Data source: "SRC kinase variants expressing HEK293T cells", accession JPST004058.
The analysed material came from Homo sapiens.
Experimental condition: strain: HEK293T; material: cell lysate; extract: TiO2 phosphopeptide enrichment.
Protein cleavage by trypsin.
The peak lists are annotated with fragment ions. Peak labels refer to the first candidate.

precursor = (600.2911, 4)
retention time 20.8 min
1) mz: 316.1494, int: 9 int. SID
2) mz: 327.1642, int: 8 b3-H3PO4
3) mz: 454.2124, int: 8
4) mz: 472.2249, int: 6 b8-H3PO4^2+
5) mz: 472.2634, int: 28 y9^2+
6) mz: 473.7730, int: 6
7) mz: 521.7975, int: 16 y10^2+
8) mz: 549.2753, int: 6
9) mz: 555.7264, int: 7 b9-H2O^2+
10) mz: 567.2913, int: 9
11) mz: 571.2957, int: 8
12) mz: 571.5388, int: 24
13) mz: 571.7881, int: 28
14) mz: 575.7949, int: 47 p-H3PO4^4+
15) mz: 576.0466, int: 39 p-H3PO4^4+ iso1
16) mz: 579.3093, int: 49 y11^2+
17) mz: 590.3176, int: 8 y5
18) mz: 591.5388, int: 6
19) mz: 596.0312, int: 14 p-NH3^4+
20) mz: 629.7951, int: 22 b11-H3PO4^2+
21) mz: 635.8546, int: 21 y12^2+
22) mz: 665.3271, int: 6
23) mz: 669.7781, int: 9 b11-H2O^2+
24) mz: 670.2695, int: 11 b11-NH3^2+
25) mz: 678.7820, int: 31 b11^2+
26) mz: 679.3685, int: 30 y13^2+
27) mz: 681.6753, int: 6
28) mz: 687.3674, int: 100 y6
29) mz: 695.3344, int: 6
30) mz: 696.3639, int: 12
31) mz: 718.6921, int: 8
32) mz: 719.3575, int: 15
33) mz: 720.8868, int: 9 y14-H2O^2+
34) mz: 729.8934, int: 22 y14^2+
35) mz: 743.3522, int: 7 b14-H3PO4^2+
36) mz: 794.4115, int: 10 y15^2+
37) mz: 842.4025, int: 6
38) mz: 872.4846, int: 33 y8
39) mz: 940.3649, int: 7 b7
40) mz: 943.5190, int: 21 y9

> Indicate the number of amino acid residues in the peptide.
Number of residues: 21.

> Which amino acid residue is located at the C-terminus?
It is lysine (K).

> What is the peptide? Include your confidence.
KES[Phospho]KEEETSIDVAGKPNEVTK (almost certain)

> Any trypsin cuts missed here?
2, after K1 and K4.

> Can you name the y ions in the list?
y5, y6, y8, y9, y10, y11, y12, y13, y14 and y15.